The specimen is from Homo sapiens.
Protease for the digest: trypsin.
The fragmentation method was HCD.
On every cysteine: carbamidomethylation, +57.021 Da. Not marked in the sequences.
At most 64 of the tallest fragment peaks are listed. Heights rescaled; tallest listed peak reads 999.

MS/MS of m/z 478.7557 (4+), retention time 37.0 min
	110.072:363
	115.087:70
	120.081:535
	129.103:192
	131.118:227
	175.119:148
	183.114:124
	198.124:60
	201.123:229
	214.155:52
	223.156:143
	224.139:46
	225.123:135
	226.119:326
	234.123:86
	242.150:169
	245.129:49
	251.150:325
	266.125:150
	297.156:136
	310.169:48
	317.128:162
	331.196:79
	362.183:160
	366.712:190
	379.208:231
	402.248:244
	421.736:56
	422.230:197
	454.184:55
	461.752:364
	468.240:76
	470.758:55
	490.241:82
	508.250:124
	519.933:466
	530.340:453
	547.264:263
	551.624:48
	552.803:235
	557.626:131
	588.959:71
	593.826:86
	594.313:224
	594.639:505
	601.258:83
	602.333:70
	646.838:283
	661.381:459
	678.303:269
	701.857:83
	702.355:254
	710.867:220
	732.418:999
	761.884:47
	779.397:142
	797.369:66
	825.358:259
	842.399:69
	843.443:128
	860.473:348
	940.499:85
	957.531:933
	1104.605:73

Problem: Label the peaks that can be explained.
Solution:
mz,ion
175.119,y1
402.248,y3
530.340,y4
661.381,y5
331.196,y5^2+
732.418,y6
366.712,y6^2+
860.473,y7
957.531,y8
1104.605,y9
552.803,y9^2+
646.838,y11^2+
710.867,y12^2+
779.397,y13^2+
519.933,y13^3+
557.626,y14^3+
242.150,b2
843.443,y7-NH3
422.230,y7-NH3^2+
940.499,y8-NH3
470.758,y8-NH3^2+
702.355,y12-NH3^2+
224.139,b2-H2O
225.123,b2-NH3
602.333,b5-H2O
214.155,a2
198.124,int. PQ-CO
223.156,int. LH-CO
226.119,int. PQ
245.129,int. FP
251.150,int. LH
266.125,int. HQ
297.156,int. PQA
317.128,int. QGM
379.208,int. QLH
454.184,int. HQGM
110.072,imm H
120.081,imm F

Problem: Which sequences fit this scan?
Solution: LQLHQGMFPQAMKNLR
Confidence: 0.99

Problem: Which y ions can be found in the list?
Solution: y1, y3, y4, y5, y6, y7, y8, y9, y11, y12, y13 and y14.

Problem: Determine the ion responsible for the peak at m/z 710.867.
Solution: m/z 710.867 is due to y12^2+, that is, the last 12 residues (QGMFPQAMKNLR), charge 2+.